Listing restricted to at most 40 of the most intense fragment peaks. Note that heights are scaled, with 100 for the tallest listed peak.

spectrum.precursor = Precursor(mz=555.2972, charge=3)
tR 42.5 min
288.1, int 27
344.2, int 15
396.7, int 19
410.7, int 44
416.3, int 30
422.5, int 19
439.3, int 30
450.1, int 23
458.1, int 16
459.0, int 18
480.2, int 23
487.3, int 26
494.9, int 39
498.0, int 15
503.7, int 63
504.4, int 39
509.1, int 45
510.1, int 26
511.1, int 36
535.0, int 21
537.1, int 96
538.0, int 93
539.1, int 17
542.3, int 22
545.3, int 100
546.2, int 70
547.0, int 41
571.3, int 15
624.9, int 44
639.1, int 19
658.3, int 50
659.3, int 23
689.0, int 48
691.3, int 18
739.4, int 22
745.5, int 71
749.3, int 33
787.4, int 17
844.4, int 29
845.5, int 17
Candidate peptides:
- LPWHNTAGGRAQEVK	about even
- SSPPLPPPAEERTSAK	less likely
Another sequence also explains some of the peaks.
Precursor neutral mass: 1662.870 Da
Peak identities under the best match: 410.7 b7++; 422.5 y8++; 439.3 b8++; 458.1 y9++; 509.1 y10++; 749.3 b6; 787.4 y7; 844.4 y8; 845.5 y8 iso1

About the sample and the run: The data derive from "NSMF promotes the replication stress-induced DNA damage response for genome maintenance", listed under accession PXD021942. The sample was obtained from Homo sapiens. The sample: strain: HEK293T; material: cell lysate; extract: FLAG-M2 immunoprecipitation, in-gel digest. The protein sample was treated with trypsin for digestion. The instrument in this experiment was Orbitrap Fusion Lumos; ions were fragmented by CID. Expect fragment mass errors of up to 0.5 m/z.